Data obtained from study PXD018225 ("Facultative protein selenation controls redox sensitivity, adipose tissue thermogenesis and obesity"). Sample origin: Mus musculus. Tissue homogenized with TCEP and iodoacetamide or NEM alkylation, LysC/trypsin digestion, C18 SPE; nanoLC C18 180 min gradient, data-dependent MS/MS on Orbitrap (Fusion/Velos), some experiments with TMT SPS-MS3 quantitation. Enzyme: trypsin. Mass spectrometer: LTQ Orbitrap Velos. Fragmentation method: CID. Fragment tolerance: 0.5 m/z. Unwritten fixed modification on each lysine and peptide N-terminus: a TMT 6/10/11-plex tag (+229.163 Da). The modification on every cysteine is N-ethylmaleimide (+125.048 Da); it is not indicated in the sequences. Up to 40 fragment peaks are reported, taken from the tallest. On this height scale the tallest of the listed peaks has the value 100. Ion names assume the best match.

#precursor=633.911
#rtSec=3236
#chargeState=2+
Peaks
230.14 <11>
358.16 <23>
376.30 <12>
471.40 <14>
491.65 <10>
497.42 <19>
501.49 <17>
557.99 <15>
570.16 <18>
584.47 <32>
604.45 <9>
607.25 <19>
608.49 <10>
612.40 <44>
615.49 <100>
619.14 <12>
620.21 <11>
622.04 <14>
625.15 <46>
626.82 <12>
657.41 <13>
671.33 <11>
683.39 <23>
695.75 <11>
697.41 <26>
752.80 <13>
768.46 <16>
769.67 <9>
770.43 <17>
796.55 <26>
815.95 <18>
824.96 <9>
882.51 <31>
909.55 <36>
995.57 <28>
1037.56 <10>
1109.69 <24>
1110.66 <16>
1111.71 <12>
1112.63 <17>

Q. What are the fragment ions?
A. 358.16: b1, 471.40: b2, 570.16: y5, 584.47: b3, 625.15: p-H2O++, 683.39: y6, 697.41: b4, 768.46: b5, 796.55: y7, 882.51: b6, 909.55: y8, 995.57: b7

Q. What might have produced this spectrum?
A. QLLLANIPR (high)

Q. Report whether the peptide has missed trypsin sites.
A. Missed sites: 0.